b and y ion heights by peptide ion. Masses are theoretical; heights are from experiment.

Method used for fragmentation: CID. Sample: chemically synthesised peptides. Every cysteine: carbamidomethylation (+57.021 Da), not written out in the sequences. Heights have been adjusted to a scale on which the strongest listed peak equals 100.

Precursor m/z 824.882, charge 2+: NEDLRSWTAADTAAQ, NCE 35
751.847 100% [b14^2]
1144.538 65% [b10]
1073.501 50% [b9]
1290.644 44% [y12]
359.120 43% [b3]
1431.650 43% [b13]
716.329 35% [b13^2]
901.416 35% [b7]
1502.687 35% [b14]
1002.464 34% [b8]
1259.565 26% [b11]
748.347 24% [y8]
647.299 23% [y7]
576.262 21% [y6]
1360.613 19% [b12]
505.225 18% [y5]
645.826 17% [y12^2]
628.305 13% [b5]
680.810 11% [b12^2]
390.198 9% [y4]
715.337 8% [b6]
1021.458 8% [y10]
501.736 7% [b8^2]
934.427 7% [y9]
1177.560 7% [y11]
289.151 4% [y3]
1405.671 4% [y13]
767.860 3% [y14^2]
244.093 2% [b2]
472.204 2% [b4]
630.286 2% [b11^2]
703.339 2% [y13^2]

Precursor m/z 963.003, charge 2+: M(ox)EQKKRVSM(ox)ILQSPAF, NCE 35
922.470 100% [y8]
796.418 98% [b13^2]
880.463 96% [b15^2]
752.902 75% [b12^2]
1376.739 38% [b11]
1263.655 35% [b10]
1504.797 29% [b12]
421.208 27% [y4]
889.485 27% [y15^2]
1264.672 27% [y11]
688.873 25% [b11^2]
334.176 22% [y3]
916.503 18% [b7]
662.351 16% [y6]
824.964 15% [y14^2]
775.435 13% [y7]
1392.767 13% [y12]
549.267 11% [y5]
817.435 11% [b6]
844.945 11% [b14^2]
1150.571 11% [b9]
1591.829 11% [b13]
661.334 7% [b5]
405.144 5% [b3]
1003.535 5% [b8]
533.239 4% [b4]
632.840 4% [y11^2]
1520.862 4% [y13]
696.887 2% [y12^2]
1009.502 2% [y9]

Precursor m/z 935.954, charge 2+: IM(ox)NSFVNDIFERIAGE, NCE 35
833.917 100% [b14^2]
821.415 58% [y7]
1163.569 44% [y10]
822.381 39% [b7]
798.398 37% [b13^2]
741.856 35% [b12^2]
862.427 27% [b15^2]
1262.638 27% [y11]
545.304 24% [y5]
1050.492 22% [b9]
674.347 20% [y6]
1610.781 17% [y14]
805.894 16% [y14^2]
1049.526 15% [y9]
1409.706 13% [y12]
1482.705 11% [b12]
708.339 10% [b6]
879.412 9% [y15^2]
1326.604 7% [b11]
462.202 6% [b4]
609.270 6% [b5]
1496.738 6% [y13]
1197.561 5% [b10]
375.170 4% [b3]
389.203 4% [y4]
748.873 4% [y13^2]
1595.789 4% [b13]

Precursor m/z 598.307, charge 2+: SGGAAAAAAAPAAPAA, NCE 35
938.469 100% [b13]
497.272 81% [y6]
699.342 80% [b10]
796.395 59% [b11]
258.145 45% [y3]
568.309 44% [y7]
628.305 34% [b9]
710.383 18% [y9]
639.346 15% [y8]
557.268 14% [b8]
486.231 10% [b7]
781.420 8% [y10]
867.432 7% [b12]
329.182 6% [y4]
415.194 4% [b6]
852.457 3% [y11]
344.156 2% [b5]

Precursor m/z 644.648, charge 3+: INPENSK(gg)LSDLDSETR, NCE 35
852.905 100% [y14^2]
607.268 8% [y5]
228.134 5% [b2]
492.241 2% [y4]
720.352 2% [y6]
835.379 2% [y7]
909.927 2% [y15^2]
922.411 2% [y8]
739.858 1% [y12^2]

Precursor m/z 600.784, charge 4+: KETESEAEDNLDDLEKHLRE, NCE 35
748.871 100% [y12^2]
813.392 51% [y13^2]
691.357 49% [y11^2]
704.310 40% [b6]
751.693 36% [b19^3]
848.910 34% [y14^2]
577.794 30% [y9^2]
566.276 29% [y14^3]
758.012 25% [y19^3]
775.347 24% [b7]
634.336 21% [y10^2]
554.305 14% [y4]
542.597 13% [y13^3]
682.399 13% [y5]
567.233 12% [b10^2]
488.235 11% [b4]
714.998 10% [y18^3]
499.583 9% [y12^3]
520.280 9% [y8^2]
575.267 9% [b5]
904.389 9% [b8]
461.241 8% [y11^3]
623.775 7% [b11^2]
795.344 6% [b14^2]
388.177 5% [b7^2]
462.767 5% [y7^2]
738.802 5% [b13^2]
341.703 4% [y5^2]
452.698 4% [b8^2]
510.212 4% [b9^2]
638.301 4% [y16^3]
258.145 3% [b2]
417.246 3% [y3]
681.289 3% [b12^2]
1019.416 3% [b9]
347.189 2% [y8^3]
352.659 2% [b6^2]
359.193 2% [b3]
423.226 2% [y10^3]
609.290 2% [y15^3]
661.964 2% [b17^3]
811.442 2% [y6]
913.432 2% [y15^2]
956.948 2% [y16^2]
1021.469 2% [y17^2]
1133.459 2% [b10]
277.656 1% [y4^2]
385.532 1% [y9^3]
924.526 1% [y7]

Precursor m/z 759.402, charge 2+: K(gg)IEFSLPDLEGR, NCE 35
686.347 100% [y6]
1162.574 68% [y10]
832.456 52% [b6]
1033.531 48% [y9]
886.463 44% [y8]
485.272 22% [b3]
632.340 22% [b4]
799.431 22% [y7]
719.372 17% [b5]
356.229 16% [b2]
474.267 16% [y4]
1286.663 8% [b10]
1044.536 7% [b8]
361.183 6% [y3]
232.140 4% [y2]
589.294 4% [y5]
1157.620 4% [b9]
1275.658 4% [y11]
638.333 2% [y11^2]
672.346 2% [b11^2]
929.509 2% [b7]
443.735 1% [y8^2]

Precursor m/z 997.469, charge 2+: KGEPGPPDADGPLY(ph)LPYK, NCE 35
1030.501 100% [y8]
964.437 85% [b10]
933.422 80% [y17^2]
840.389 72% [y15^2]
1587.709 35% [b15]
778.373 32% [b8]
1216.565 32% [y10]
407.229 26% [y3]
904.911 18% [y16^2]
763.343 17% [y5]
520.313 16% [y4]
924.416 15% [b17^2]
1679.772 15% [y15]
973.479 14% [y7]
1474.625 14% [b14]
791.863 13% [y14^2]
794.358 9% [b15^2]
616.301 8% [b13^2]
737.816 8% [b14^2]
1021.458 8% [b11]
1145.528 8% [y9]
511.233 7% [b11^2]
876.427 7% [y6]
849.410 6% [b9]
1231.595 6% [b13]
469.241 5% [b5]
1525.697 5% [y13]
1582.719 5% [y14]
559.759 4% [b12^2]
608.786 4% [y10^2]
842.885 4% [b16^2]
1118.511 4% [b12]
315.166 3% [b3]
1428.645 3% [y12]
412.219 2% [b4]
425.209 2% [b9^2]
566.293 2% [b6]
573.268 2% [y9^2]
663.346 2% [b7]
666.300 2% [y11^2]
714.826 2% [y12^2]
1331.592 2% [y11]
1847.825 2% [b17]
1865.836 2% [y17]
310.176 1% [y2]
482.722 1% [b10^2]

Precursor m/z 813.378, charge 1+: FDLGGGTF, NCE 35
648.299 100% [b7]
551.282 42% [y6]
547.251 24% [b6]
438.198 16% [y5]
490.230 13% [b5]
433.208 5% [b4]
666.309 4% [y7]
381.177 2% [y4]
267.134 1% [y2]

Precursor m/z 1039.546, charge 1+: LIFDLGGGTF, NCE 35
874.467 100% [b9]
773.419 44% [b8]
813.378 41% [y8]
716.398 28% [b7]
602.355 25% [b5]
659.376 25% [b6]
551.282 18% [y6]
489.271 16% [b4]
666.309 12% [y7]
438.198 6% [y5]
926.462 2% [y9]
381.177 1% [y4]